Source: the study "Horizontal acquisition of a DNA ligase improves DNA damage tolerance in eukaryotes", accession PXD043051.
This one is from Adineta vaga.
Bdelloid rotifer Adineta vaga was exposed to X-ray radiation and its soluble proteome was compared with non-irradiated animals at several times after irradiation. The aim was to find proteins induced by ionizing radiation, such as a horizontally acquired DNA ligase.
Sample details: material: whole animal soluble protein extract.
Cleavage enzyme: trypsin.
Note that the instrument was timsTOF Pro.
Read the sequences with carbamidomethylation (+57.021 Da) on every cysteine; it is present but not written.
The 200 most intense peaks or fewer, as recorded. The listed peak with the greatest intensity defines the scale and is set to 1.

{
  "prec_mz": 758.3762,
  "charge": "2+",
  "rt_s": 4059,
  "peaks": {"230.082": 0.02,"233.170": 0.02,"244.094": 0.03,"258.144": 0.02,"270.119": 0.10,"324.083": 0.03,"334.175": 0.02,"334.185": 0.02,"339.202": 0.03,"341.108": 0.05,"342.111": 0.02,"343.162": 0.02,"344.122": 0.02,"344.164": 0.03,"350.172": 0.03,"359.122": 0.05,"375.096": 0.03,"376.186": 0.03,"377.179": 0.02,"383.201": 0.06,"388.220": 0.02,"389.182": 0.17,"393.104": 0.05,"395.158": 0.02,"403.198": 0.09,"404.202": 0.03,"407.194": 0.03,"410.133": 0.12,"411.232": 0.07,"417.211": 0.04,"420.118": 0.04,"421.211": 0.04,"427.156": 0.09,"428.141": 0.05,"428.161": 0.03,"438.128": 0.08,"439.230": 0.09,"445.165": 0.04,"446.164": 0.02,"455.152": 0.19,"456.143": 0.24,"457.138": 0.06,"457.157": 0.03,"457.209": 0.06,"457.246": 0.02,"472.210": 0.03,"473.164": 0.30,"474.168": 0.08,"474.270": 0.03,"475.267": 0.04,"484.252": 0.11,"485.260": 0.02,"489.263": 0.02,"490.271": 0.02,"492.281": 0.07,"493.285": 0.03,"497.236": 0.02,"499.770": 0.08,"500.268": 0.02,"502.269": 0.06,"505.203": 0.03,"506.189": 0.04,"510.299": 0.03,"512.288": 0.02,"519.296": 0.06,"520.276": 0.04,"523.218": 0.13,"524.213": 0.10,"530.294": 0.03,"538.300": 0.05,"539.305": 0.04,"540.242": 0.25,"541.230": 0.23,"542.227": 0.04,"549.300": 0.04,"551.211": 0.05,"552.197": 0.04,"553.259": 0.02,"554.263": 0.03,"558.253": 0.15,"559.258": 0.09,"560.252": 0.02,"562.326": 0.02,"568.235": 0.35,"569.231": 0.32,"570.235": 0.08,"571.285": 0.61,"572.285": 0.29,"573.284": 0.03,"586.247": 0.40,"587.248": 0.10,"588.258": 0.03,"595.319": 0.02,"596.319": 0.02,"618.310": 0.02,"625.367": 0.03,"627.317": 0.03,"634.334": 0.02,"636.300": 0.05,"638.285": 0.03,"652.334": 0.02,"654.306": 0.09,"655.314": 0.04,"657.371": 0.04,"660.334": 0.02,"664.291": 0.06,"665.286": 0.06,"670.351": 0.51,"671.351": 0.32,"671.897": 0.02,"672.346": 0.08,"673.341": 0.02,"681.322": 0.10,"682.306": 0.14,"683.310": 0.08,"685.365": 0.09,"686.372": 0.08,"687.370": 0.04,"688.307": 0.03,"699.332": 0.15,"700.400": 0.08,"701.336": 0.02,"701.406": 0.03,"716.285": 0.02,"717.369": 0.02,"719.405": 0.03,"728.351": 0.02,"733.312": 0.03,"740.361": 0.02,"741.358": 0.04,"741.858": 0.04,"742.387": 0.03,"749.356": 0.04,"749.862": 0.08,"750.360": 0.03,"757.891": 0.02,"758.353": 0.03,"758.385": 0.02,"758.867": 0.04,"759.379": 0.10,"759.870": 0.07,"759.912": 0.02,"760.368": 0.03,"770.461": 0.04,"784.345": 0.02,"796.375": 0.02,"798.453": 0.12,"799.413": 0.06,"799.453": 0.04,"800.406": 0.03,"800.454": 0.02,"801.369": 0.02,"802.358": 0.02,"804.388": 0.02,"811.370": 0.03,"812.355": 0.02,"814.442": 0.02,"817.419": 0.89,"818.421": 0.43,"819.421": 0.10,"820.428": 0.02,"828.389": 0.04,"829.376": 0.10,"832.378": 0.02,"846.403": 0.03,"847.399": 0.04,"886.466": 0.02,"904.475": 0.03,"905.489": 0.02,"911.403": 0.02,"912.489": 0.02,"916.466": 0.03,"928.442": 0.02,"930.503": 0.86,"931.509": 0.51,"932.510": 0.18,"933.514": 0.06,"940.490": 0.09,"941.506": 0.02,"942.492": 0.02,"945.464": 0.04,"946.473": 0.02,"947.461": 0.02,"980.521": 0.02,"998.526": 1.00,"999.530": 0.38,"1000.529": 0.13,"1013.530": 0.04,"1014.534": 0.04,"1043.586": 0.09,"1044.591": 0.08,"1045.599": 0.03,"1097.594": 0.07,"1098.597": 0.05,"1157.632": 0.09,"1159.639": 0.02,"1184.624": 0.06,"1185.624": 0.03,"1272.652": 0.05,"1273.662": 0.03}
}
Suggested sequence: ENDNILFVSTLHGG
Estimated confidence: 99%
Lower-ranked matches: none found
Precursor error: +0.9 ppm; Share of listed intensity explained: 53%; Cleavages seen: 10 of 13; Order not shown by the fragments: E1-N2, H12-G14
Assignments: b2 at 244.094; y3 at 270.119; int(FVS) at 334.175; b3-H2O at 341.108; b3-H2O isotope at 342.111; int(DNI) at 343.162; int(NDN) at 344.122; b3 at 359.122; y4 at 383.201; int(STLH) at 439.230; a4 at 445.165; a4 isotope at 446.164; b4-H2O at 455.152; b4-NH3 at 456.143; b4 at 473.164; b4 isotope at 474.168; y5 at 484.252; y5 isotope at 485.260; a5 at 558.253; a5 isotope at 559.258; b5-H2O at 568.235; y6 at 571.285; y6 isotope at 572.285; y6 2nd isotope at 573.284; b5 at 586.247; b5 isotope at 587.248; y7-H2O at 652.334; y7 at 670.351; y7 isotope at 671.351; b6-H2O at 681.322; b6-NH3 at 682.306; b6-NH3 isotope at 683.310; b6 at 699.332; parent-NH3(2+) at 749.862; parent-NH3(2+) isotope at 750.360; y8-H2O at 799.413; y8 at 817.419; y8 isotope at 818.421; y8 2nd isotope at 819.421; y8 3rd isotope at 820.428; b7-H2O at 828.389; b7-NH3 at 829.376; b7 at 846.403; y9-H2O at 912.489; b8-NH3 at 928.442; y9 at 930.503; y9 isotope at 931.509; y9 2nd isotope at 932.510; y9 3rd isotope at 933.514; b8 at 945.464; b8 isotope at 946.473; y10 at 1043.586; y10 isotope at 1044.591; y10 2nd isotope at 1045.599; y11 at 1157.632; y12 at 1272.652; y12 isotope at 1273.662